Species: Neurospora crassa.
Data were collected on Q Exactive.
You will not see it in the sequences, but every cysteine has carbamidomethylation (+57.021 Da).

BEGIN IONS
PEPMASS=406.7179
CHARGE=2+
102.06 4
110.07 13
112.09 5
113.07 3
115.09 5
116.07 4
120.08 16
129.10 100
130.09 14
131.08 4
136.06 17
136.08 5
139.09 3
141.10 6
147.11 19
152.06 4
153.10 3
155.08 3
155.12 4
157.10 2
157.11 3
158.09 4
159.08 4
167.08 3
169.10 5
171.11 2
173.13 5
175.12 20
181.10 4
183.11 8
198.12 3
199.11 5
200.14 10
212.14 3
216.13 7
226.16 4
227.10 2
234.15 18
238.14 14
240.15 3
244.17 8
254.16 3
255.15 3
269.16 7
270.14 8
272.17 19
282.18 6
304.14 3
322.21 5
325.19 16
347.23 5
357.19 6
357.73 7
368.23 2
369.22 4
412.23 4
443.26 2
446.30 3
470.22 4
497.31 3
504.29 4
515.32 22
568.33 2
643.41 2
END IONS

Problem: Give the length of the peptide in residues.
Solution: Number of residues: 7.

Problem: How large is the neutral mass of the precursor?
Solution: First m/z − 1.00728, then × 2: 811.421 Da.

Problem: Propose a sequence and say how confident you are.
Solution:
1) AKS(ph)VLSK [confident, 99%]

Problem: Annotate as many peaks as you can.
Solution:
129.10	y1-H2O
130.09	y1-NH3
147.11	y1
183.11	b2-NH3
200.14	b2
216.13	y2-H2O
234.15	y2
269.16	b3-H3PO4
322.21	y6-H3PO4^2
347.23	y3
357.73	prec-H3PO4^2
368.23	b4-H3PO4
446.30	y4
515.32	y5-H3PO4
643.41	y6-H3PO4

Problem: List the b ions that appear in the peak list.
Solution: b2.